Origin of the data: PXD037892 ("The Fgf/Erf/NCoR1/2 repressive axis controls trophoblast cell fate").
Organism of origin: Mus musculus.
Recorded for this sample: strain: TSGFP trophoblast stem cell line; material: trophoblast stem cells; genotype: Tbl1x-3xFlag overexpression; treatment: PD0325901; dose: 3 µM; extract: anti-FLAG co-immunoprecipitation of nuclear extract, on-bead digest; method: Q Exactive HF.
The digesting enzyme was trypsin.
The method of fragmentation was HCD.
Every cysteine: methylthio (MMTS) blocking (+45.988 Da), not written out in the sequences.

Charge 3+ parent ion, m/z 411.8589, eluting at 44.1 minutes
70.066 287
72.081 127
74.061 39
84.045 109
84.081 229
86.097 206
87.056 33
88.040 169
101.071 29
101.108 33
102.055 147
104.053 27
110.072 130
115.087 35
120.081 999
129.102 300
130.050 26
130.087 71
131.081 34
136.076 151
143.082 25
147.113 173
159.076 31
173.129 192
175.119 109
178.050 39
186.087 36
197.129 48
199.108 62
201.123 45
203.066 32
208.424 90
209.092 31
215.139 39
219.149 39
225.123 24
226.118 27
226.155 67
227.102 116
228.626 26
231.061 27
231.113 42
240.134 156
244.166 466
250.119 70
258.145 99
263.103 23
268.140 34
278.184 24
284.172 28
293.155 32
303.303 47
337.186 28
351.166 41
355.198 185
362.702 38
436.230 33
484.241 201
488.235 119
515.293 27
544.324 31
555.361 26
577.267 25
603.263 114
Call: KEPEFDDEPK
Confidence: 0.99
Monoisotopic mass: 1232.5561 Da | Precursor error: -1.0 ppm | Cleavages seen: 7 of 9 | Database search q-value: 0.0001 | Species: Mus musculus | Observed mass: 1232.555 Da
Labelled peaks: 147.113 [y1], 74.061 [y1++], 244.166 [y2], 488.235 [y4], 603.263 [y5], 258.145 [b2], 355.198 [b3], 484.241 [b4], 129.102 [y1-H2O], 130.087 [y1-NH3], 226.155 [y2-H2O], 240.134 [b2-H2O], 337.186 [b3-H2O], 101.108 [a1], 199.108 [int EP-CO], 203.066 [int DD-CO], 209.092 [int EP-H2O], 227.102 [int EP], 231.061 [int DD], 263.103 [int FD], 70.066 [imm. P], 84.045 [imm. E-H2O], 84.081 [imm. K-NH3], 88.040 [imm. D], 102.055 [imm. E], 120.081 [imm. F]